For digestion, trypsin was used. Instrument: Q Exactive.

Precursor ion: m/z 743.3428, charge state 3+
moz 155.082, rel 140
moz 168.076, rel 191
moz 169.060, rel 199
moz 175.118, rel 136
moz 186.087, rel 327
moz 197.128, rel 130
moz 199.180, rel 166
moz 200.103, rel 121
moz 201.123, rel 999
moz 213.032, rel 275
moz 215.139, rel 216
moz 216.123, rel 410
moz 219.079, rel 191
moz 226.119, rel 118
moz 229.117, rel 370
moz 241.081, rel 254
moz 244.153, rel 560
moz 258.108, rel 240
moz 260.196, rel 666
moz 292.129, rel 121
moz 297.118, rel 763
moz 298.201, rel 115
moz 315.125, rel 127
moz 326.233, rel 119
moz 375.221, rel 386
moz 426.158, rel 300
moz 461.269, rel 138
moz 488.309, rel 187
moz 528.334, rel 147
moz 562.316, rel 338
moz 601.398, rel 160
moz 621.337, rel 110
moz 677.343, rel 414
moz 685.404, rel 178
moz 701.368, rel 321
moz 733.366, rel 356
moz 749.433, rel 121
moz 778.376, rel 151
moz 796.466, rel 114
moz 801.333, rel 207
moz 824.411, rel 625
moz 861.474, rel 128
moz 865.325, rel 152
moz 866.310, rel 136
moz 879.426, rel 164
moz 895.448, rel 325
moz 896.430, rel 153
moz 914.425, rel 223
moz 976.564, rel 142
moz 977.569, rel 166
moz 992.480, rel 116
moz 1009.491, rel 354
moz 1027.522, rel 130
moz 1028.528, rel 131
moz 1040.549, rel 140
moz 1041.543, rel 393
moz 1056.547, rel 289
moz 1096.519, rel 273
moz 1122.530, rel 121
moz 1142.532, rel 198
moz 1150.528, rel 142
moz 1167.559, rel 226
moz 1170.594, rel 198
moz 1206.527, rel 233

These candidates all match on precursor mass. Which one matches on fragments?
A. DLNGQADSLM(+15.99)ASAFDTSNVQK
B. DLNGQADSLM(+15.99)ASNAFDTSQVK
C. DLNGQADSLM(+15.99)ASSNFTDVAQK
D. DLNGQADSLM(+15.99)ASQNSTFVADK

Result: B, DLNGQADSLM(+15.99)ASNAFDTSQVK.

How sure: 0.99
Annotation: 201.123: a2, 229.117: b2, 461.269: y4, 562.316: y5, 677.343: y6, 801.333: b8, 824.411: y7, 895.448: y8, 1009.491: y9, 1096.519: y10, 1150.528: y11-17, 1167.559: y11